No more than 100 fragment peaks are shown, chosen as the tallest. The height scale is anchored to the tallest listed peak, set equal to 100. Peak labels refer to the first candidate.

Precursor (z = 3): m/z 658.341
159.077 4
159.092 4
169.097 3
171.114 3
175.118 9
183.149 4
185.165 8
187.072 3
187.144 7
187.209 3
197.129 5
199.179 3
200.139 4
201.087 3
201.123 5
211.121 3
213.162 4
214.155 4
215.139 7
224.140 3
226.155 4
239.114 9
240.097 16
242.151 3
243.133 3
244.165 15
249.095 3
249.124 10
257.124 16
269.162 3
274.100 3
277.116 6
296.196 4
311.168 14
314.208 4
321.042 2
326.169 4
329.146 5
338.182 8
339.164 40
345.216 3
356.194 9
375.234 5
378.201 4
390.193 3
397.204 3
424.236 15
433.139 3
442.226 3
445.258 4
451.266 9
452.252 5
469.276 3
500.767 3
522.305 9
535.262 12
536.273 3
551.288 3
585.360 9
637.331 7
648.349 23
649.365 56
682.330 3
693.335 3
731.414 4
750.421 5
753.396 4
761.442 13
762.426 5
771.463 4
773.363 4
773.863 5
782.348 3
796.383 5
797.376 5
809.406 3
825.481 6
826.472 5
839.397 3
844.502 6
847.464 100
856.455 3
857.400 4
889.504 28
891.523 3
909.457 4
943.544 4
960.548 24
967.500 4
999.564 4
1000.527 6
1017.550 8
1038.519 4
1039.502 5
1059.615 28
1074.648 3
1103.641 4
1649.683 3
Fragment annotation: 175.12 (y1), 375.23 (y3), 535.26 (y4), 648.35 (y5), 761.44 (y6), 889.50 (y7), 1017.55 (y8), 329.15 (b4), 442.23 (b5), 857.40 (b10), 1000.53 (y8-NH3), 500.77 (y8-NH3++), 839.40 (b10-H2O)
First choice: AAADLGTEAGVQQLLC(+57.02)TVR [0.99]
Formula: C82H141N25O29S | Theoretical neutral mass: 1972.0048 Da | Intensity explained: 16% | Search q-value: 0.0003 | Observed mass: 1972.001 Da
Looks chimeric with: QQVLPLDSIFR [z=2] - 257.12 (b2), 356.19 (b3), 469.28 (b4), 522.31 (y4), 637.33 (y5), 847.46 (y7), 960.55 (y8), 1059.62 (y9)

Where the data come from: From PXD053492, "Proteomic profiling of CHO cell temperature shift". Organism of origin: Cricetulus griseus. Digestion enzyme: trypsin. MS instrument: Orbitrap Eclipse | fragmentation: HCD.